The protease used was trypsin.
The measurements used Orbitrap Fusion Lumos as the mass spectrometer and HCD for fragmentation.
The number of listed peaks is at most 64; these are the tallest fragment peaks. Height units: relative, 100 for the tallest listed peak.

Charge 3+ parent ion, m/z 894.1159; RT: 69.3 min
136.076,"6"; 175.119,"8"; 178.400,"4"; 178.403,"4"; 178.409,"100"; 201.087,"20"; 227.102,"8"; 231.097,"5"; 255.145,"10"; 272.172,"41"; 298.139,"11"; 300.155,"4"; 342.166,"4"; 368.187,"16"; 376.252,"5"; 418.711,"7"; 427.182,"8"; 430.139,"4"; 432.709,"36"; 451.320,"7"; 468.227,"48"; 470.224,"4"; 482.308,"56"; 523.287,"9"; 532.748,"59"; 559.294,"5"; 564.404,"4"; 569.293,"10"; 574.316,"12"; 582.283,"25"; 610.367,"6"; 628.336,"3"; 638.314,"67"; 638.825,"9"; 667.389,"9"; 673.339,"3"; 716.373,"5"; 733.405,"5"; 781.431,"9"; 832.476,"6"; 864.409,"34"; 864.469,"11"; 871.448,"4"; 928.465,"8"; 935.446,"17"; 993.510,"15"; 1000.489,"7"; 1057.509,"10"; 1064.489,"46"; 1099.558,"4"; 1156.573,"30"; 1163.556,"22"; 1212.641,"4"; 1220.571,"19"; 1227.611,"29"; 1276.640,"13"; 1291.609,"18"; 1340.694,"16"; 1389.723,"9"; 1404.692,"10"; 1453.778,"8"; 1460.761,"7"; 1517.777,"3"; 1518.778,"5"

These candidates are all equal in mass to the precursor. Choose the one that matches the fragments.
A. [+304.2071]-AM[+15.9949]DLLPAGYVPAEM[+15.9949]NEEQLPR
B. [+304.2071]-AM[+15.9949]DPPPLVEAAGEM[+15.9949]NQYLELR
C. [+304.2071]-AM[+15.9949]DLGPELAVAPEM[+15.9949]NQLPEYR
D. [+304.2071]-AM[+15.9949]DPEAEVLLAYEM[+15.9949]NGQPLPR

D fits best. Matched b and y ions by option: 6 for A, 4 for B, 4 for C and 22 for D.

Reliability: confident, 99%
Marked peaks: 136.076: imm Y | 175.119: y1 | 201.087: int(EA) | 227.102: int(PE) | 255.145: y2-17 | 272.172: y2 | 298.139: int(PEA) | 300.155: int(AEV) | 376.252: b1 | 427.182: int(PEAE) | 482.308: y4 | 523.287: b2 | 574.316: b3-64 | 610.367: y5 | 638.314: b3 | 667.389: y6 | 781.431: y7 | 864.409: b5 | 864.469: y8-64 | 871.448: b6-64 | 928.465: y8 | 935.446: b6 | 993.510: y9-64 | 1000.489: b7-64 | 1057.509: y9 | 1064.489: b7 | 1099.558: b8-64 | 1156.573: y10-64 | 1163.556: b8 | 1212.641: b9-64 | 1220.571: y10 | 1227.611: y11-64 | 1276.640: b9 | 1291.609: y11 | 1340.694: y12-64 | 1389.723: b10 | 1404.692: y12 | 1453.778: y13-64 | 1460.761: b11 | 1517.777: y13 | 1518.778: y13 M+1